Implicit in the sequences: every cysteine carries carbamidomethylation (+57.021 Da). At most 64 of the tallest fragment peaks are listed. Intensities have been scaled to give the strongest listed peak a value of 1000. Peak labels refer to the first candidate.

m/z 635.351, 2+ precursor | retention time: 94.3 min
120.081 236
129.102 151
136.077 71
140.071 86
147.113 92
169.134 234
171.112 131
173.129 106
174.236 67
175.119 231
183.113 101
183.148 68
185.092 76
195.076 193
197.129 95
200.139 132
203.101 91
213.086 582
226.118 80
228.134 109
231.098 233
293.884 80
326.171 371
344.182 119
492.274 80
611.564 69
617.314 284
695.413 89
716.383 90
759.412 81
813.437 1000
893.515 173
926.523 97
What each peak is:
mz,ion
175.119,y1 +R
617.314,y4 +WQQ
716.383,y5 +V
813.437,y6 +P
926.523,y7 +L
231.098,b2 +ET
344.182,b3 +L
213.086,b2-H2O
326.171,b3-H2O
203.101,a2
169.134,internal PV-CO
197.129,internal PV
Candidates: {"ETLLPVWQQR": "confident"}
Mods: none
Formula: C58H92N16O16
Monoisotopic mass: 1268.6877 Da
Matched intensity: 60%
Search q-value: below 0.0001
Species: Proteus mirabilis

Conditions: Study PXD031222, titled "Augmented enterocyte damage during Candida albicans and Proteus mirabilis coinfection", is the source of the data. Organisms in this study: Candida albicans and Proteus mirabilis HI4320. The peptides come from proteins digested with trypsin. Spectra from Q Exactive HF.